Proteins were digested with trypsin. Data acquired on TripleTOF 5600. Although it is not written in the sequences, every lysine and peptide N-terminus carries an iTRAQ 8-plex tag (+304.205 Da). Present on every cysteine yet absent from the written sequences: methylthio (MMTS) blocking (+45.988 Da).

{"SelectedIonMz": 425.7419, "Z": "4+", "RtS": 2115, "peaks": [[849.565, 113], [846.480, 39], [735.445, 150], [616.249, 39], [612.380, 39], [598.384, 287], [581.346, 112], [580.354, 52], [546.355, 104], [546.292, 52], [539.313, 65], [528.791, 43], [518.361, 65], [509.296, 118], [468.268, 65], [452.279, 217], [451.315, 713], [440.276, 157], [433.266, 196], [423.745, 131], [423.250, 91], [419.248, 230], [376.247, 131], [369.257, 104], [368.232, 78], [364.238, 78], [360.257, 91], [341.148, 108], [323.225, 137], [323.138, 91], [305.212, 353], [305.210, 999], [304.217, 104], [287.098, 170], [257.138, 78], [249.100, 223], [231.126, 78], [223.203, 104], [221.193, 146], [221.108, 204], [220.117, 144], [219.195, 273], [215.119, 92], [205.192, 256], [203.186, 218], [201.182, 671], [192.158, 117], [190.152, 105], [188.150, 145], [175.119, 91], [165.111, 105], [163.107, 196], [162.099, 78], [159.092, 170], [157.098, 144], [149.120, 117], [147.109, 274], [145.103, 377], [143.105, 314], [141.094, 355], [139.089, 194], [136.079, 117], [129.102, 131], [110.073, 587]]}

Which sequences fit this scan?
FGNDVQHFK
Conf.: 0.98

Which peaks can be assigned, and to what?
451.315	y1
110.073	Imm-H
305.212	whole tag
598.384	y2
452.279	b1
287.098	internal-GND
735.445	y3
423.745	y4-NH3++
509.296	b2
368.232	y3++
539.313	y6++
846.480	y4-NH3